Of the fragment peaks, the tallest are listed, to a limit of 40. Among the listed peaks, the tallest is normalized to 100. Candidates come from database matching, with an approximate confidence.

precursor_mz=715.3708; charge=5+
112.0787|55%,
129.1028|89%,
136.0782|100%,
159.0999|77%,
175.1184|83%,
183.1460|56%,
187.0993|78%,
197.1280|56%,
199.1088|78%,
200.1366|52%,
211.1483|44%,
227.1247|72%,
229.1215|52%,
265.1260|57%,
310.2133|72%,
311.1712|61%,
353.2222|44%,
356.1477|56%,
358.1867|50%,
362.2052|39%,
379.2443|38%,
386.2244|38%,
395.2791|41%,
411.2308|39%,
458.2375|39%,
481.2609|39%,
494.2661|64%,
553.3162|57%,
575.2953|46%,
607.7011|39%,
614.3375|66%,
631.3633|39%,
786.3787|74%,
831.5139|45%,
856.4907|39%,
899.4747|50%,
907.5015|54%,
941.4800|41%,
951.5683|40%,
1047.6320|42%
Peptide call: AKPVLLEPIMSVEITTPEEYMGEVIGDVNSRR - 60%
Precursor neutral mass: 3571.818 Da
Peaks accounted for: 136.0782 [Imm-Y] | 175.1184 [y1] | 200.1366 [b2] | 310.2133 [int PVL] | 356.1477 [int PEE] | 614.3375 [y5-NH3] | 631.3633 [y5] | 786.3787 [y7-NH3] | 831.5139 [b8-NH3] | 899.4747 [y8-NH3] | 941.4800 [y25^3]

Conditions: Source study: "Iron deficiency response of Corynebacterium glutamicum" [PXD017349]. The analysed material came from Corynebacterium glutamicum ATCC 13032. Experimental condition: strain: ATCC 13032; genotype: wild type; material: cells; medium: glucose minimal medium; time: late exponential phase; treatment: regular iron; dose: 36 µM iron. Protein digestion was performed with trypsin. Instrument for these spectra: TripleTOF 6600.